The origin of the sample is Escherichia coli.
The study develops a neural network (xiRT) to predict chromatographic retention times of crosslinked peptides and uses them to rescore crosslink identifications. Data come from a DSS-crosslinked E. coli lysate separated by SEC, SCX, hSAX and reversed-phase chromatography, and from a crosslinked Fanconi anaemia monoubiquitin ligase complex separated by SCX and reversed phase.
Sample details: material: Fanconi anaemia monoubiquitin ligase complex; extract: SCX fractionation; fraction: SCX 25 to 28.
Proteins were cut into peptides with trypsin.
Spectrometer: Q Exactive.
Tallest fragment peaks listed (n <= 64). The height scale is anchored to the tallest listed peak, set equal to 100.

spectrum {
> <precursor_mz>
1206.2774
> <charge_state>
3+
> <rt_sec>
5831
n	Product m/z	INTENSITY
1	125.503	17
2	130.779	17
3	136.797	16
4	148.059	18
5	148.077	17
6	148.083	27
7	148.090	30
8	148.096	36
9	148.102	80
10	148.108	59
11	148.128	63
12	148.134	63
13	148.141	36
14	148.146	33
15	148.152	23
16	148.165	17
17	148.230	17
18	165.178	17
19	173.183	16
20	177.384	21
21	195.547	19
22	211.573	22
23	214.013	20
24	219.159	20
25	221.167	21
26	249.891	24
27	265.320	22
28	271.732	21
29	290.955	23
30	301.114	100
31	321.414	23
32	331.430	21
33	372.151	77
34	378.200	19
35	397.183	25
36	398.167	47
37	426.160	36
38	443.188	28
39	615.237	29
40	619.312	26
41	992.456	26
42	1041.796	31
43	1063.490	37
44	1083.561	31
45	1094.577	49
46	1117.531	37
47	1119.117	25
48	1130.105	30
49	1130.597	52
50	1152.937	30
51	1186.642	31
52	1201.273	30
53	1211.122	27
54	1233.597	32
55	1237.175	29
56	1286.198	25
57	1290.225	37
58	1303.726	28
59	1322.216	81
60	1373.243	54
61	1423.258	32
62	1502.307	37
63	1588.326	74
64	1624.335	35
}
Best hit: ANDAAGDGTTTATVLAQAIITEGLKAVAAGMNPM(+15.99)DLK
Confidence: 85%
Competing matches: none of these - 15%
Mods: oxidation on M34
Elemental formula: C152H258N42O55S2
Theoretical neutral mass: 3615.8124 Da
Explained intensity: 19%
Backbone bonds with an ion: 9 of 36
Taxon: Escherichia coli
Stretches of unproven order: A1-D3, G6-D7, G8-A12, T13-K25, A26-V27, A29-N32, P33-K37
Labelled peaks:
- 619.312: y5
- 992.456: y9
- 1063.490: y10 +A
- 1233.597: y12 +AV
- 1286.198: y25 2+
- 301.114: b3 +AND
- 372.151: b4 +A
- 443.188: b5 +A
- 615.237: b7 +GD
- 426.160: b5-NH3